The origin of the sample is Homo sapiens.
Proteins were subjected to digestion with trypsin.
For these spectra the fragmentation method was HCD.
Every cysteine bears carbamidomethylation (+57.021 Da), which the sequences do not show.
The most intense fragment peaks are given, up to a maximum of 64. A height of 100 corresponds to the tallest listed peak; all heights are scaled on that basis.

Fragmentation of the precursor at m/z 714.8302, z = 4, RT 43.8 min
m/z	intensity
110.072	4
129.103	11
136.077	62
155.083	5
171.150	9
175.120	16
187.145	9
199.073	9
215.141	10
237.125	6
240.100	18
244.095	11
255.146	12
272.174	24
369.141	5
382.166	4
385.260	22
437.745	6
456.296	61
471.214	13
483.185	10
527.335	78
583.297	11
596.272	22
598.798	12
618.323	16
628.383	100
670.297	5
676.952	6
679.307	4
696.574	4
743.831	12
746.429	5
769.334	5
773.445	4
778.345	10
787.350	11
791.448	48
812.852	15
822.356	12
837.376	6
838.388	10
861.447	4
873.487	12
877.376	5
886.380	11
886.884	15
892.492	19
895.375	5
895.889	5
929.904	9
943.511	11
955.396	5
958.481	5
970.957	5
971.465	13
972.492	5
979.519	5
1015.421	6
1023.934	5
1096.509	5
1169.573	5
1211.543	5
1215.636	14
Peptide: QQENIYSHLDEESSESSTYTAALPR via the M+1 peak (confidence 80%) or Q(deam)QENIYSHLDEESSESSTYTAALPR (confidence 5%)
Species: Homo sapiens
Identified fragments under the best match: [(110.072, "imm H"), (136.077, "imm Y"), (175.120, "y_1"), (240.100, "b_2-NH3"), (244.095, "internal-EN"), (255.146, "y_2-NH3"), (272.174, "y_2"), (369.141, "b_3-NH3"), (385.260, "y_3"), (437.745, "y_8-H2O²⁺"), (456.296, "y_4"), (483.185, "b_4-NH3"), (527.335, "y_5"), (596.272, "b_5-NH3"), (628.383, "y_6"), (670.297, "b_11-H2O²⁺"), (679.307, "b_11²⁺"), (743.831, "b_12²⁺"), (773.445, "y_7-H2O"), (778.345, "b_13-H2O²⁺"), (787.350, "b_13²⁺"), (791.448, "y_7"), (822.356, "b_14-NH3²⁺"), (886.380, "b_15-H2O²⁺"), (886.884, "b_15-NH3²⁺"), (892.492, "y_8"), (895.375, "b_15²⁺"), (929.904, "b_16-H2O²⁺"), (979.519, "y_9"), (1023.934, "b_18-H2O²⁺"), (1096.509, "b_9-NH3"), (1211.543, "b_10-NH3")]